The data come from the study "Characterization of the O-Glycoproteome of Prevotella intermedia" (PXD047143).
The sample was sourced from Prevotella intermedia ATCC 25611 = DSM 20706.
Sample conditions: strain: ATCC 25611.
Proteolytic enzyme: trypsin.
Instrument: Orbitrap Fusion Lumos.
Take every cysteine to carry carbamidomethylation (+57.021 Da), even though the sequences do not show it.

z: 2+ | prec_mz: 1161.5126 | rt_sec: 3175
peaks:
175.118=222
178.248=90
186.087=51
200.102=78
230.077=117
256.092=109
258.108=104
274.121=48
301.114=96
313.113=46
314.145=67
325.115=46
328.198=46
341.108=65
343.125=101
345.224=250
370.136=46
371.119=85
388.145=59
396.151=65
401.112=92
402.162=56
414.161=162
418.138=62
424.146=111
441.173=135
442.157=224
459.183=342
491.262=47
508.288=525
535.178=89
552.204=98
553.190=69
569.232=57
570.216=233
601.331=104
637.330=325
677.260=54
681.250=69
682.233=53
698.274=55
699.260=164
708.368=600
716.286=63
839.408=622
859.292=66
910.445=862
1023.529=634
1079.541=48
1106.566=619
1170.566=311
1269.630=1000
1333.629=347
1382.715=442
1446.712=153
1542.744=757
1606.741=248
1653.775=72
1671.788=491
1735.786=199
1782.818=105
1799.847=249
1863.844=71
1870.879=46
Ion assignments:
* 175.118 = y1
* 345.224 = y3
* 508.288 = y4
* 637.330 = y5
* 708.368 = y6
* 839.408 = y7
* 910.445 = y8
* 1023.529 = y9
* 1170.566 = y10
* 1333.629 = y11
* 1446.712 = y12
* 1606.741 = y13
* 1735.786 = y14
* 1863.844 = y15
* 388.145 = b4
* 459.183 = b5
* 716.286 = b7
* 328.198 = y3-NH3
* 491.262 = y4-NH3
* 1106.566 = y10-CH4SO
* 1269.630 = y11-CH4SO
* 1382.715 = y12-CH4SO
* 1542.744 = y13-CH4SO
* 1671.788 = y14-CH4SO
* 1799.847 = y15-CH4SO
* 1870.879 = y16-CH4SO
* 256.092 = b3-H2O
* 370.136 = b4-H2O
* 371.119 = b4-NH3
* 441.173 = b5-H2O
* 442.157 = b5-NH3
* 569.232 = b6-H2O
* 570.216 = b6-NH3
* 698.274 = b7-H2O
* 699.260 = b7-NH3
* 859.292 = b8-NH3
* 186.087 = int. NA
* 200.102 = int. AQ
* 230.077 = int. DN
* 258.108 = int. QE
* 274.121 = int. CL
* 301.114 = int. DNA
* 314.145 = int. NAQ
* 402.162 = int. TDNA
* 418.138 = int. QEC
Rank 1: GTDNAQECLYM[Oxidation]LAMAEYGLR, probability 0.99
Modifications: oxidation on M11 | Theoretical neutral mass: 2321.0126 Da | Mass error: -0.9 ppm | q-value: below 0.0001 | Precursor neutral mass: 2321.011 Da | Stretches of unproven order: G1-N4, G18-L19